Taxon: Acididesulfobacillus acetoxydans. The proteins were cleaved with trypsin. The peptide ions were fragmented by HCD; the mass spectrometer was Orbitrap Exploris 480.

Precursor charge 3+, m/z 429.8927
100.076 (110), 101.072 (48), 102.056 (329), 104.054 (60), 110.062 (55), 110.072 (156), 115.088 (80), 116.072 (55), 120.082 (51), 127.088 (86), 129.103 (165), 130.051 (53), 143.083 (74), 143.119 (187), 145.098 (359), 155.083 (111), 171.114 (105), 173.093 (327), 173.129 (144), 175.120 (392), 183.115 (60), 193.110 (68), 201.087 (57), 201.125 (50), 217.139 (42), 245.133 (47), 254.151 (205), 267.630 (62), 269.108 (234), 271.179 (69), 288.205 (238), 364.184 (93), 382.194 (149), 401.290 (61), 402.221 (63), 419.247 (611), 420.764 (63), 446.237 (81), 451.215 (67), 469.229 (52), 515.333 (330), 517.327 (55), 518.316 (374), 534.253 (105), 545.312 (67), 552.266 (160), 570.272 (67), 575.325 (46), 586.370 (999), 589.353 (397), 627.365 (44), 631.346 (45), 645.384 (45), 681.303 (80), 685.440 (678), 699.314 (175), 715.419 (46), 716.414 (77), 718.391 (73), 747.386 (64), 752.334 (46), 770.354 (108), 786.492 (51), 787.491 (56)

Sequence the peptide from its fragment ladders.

The precursor appears at m/z 429.8927 with charge 3+; its neutral mass is 1286.656 Da.

y-ion series, C-terminus onward, starting at 19.018 (water plus a proton):
y1 175.120: +156.102 = R
y2 288.205: +113.085 = L/I
y3 419.247: +131.042 = M
y4 518.316: +99.069 = V
y5 589.353: +71.037 = A
y6 718.391: +129.038 = E
Final y -> MH+: 569.27 = a gap (residues unknown)

b ladder, read from the N-terminal end, beginning with a proton (1.007):
b2 269.108: +268.101 = maybe H + M; order not shown
b3 382.194: +113.086 = L/I
b4 469.229: +87.035 = S
b5 570.272: +101.043 = T
b6 699.314: +129.042 = E
b7 770.354: +71.040 = A

Together the steps give [gap 268.101]LSTEAVMLR, with each open stretch written as its mass. L stands for leucine or isoleucine, which have the same mass.

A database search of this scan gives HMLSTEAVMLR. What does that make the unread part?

268.101 = HM (calculated 268.099)
Peptide mass: 1286.648 Da (calculated).

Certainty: confident, 99%
Fragment matches:
419.247 → y3
589.353 → y5
175.120 → y1
518.316 → y4
102.056 → Imm-E
288.205 → y2
269.108 → b2
699.314 → b6
552.266 → b5-H2O
110.072 → Imm-H
382.194 → b3
770.354 → b7
364.184 → b3-H2O
681.303 → b6-H2O
718.391 → y6
271.179 → y2-NH3
451.215 → b4-H2O
570.272 → b5
402.221 → y3-NH3
104.054 → Imm-M
469.229 → b4
Probable second peptide in the scan: ATVANLLR, charge 2, m/z 429.27; its peaks: b2 173.093, y3 401.290, y4 515.333, y5 586.370, y6 685.440, y7 786.492